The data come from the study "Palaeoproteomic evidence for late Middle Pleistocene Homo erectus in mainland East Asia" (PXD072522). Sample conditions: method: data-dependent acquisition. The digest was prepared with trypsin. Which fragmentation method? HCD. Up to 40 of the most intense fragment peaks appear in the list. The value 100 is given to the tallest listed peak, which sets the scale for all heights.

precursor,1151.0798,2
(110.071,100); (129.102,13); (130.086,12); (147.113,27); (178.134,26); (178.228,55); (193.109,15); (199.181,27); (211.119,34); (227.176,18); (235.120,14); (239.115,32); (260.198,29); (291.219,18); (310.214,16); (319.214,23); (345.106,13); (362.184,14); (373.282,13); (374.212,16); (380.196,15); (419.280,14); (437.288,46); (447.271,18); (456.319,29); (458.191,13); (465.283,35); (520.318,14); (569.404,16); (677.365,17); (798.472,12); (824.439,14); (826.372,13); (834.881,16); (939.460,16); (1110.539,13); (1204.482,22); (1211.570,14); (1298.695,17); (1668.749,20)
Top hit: IITHPN[Deamidated]FN[Deamidated]GNTLDNDIM[Oxidation]LIK
Conf.: 95%
Monoisotopic mass: 2300.1358 Da | Precursor error: +4.0 ppm | Explained intensity: 76% | Cleavages seen: 11 of 19 | Neutral mass: 2300.145 Da
Ion assignments: imm(H) = 110.071 | a4 = 437.288 | b4 = 465.283 | int(TH-CO) = 211.119 | int(TH) = 239.115 | y4-CH4SO = 456.319 | y2 = 260.198 | a2 = 199.181 | y1 = 147.113 | b15 = 1668.749 | b4-H2O = 447.271 | b2 = 227.176 | b6 = 677.365 | y12-CH4SO = 1298.695 | y5-CH4SO = 569.404 | int(IM[Oxidation]L) = 374.212 | b3-H2O = 310.214 | b8 = 939.460 | b15^2+ = 834.881 | b11 = 1211.570 | int(HP) = 235.120 | y4 = 520.318 | b7 = 824.439 | y3 = 373.282 | int(LDND) = 458.191 | b15-NH3^2+ = 826.372 | int(DND) = 345.106 | y1-H2O = 129.102 | y1-NH3 = 130.086 | y7-CH4SO = 798.472